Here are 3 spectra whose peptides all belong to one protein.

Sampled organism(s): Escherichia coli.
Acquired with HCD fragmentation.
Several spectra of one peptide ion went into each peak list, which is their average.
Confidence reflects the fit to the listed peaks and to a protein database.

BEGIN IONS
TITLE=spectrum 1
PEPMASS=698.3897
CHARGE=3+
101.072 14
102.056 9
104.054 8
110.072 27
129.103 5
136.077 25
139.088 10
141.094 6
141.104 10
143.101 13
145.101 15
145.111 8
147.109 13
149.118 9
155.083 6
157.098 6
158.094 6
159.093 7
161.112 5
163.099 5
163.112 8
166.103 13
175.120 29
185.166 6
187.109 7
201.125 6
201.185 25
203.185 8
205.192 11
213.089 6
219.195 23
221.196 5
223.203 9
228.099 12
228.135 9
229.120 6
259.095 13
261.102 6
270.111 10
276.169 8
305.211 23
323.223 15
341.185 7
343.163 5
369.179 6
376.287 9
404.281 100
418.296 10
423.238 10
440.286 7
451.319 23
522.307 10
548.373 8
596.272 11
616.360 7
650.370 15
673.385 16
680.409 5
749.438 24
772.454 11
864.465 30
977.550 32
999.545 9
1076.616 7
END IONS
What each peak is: y1 at 175.120, y2 at 276.169, y3 at 423.238, y4 at 522.307, y5 at 650.370, y6 at 749.438, y7 at 864.465, y8 at 977.550, y9 at 1076.616, b1 at 404.281, b3 at 616.360, b4 at 673.385, b5 at 772.454, y1-NH3 at 158.094, b8-H2O at 999.545, a1 at 376.287, internal PN(+0.98)G at 270.111, internal DVQ at 343.163, internal PN(+0.98)GV at 369.179, imm. Q at 101.072, tag ion at 305.211
Match: (+304.21)-VPN(+0.98)GVSGTVIDVQVFTR (0.99)

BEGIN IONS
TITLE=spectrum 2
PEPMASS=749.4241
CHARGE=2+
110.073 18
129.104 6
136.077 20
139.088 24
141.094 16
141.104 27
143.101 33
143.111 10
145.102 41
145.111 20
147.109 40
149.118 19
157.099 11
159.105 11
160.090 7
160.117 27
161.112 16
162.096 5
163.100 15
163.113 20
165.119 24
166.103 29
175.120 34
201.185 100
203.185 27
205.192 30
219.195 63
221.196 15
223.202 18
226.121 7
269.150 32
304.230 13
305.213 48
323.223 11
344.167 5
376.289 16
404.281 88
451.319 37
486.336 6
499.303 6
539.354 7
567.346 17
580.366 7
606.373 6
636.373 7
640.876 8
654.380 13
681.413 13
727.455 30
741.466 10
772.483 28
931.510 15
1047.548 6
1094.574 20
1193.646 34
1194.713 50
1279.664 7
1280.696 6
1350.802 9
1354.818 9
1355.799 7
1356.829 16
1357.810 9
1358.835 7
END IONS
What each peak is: y1 at 451.319, y2 at 580.366, y3 at 681.413, y5 at 931.510, y6 at 1094.574, b1 at 404.281, b2 at 567.346, b3 at 654.380, b6 at 1047.548, b3-H2O at 636.373, a1 at 376.289, a2 at 539.354, imm. Y at 136.077, tag ion at 305.213
Match: (+304.21)-VYSYTEK(+304.21) (0.99)

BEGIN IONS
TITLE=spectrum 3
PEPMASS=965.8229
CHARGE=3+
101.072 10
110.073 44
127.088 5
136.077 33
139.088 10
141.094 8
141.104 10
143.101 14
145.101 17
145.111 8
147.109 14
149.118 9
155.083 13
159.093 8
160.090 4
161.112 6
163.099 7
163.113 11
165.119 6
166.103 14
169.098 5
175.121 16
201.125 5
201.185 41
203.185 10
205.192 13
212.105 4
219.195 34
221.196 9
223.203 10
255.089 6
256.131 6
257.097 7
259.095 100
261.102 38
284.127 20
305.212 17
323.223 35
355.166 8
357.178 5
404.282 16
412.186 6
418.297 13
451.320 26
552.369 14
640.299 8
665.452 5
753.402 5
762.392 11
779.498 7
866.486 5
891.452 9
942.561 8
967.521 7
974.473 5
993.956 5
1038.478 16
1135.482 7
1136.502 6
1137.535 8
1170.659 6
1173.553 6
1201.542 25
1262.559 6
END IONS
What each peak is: y1 at 451.320, y2 at 552.369, y3 at 665.452, y4 at 779.498, y5 at 942.561, b1 at 404.282, b4 at 762.392, b6 at 1038.478, b7 at 1201.542, b6-CH4SO at 974.473, b7-CH4SO at 1137.535, a7 at 1173.553, internal PGE at 284.127, internal PGEA at 355.166, internal AGID at 357.178, internal PGEAG at 412.186, imm. Y at 136.077, tag ion at 305.212
Match: (+304.21)-VNEDEM(+15.99)YPGEAGIDIYNLTK(+304.21) (0.99)

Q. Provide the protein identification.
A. DNA-directed RNA polymerase subunit beta (rpoB, P0A8V2).

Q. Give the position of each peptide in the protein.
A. VYSYTEK (2-8), VNEDEMYPGEAGIDIYNLTK (736-755), VPNGVSGTVIDVQVFTR (920-936).

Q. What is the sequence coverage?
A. Coverage: 44 of 1342 residues, 3%.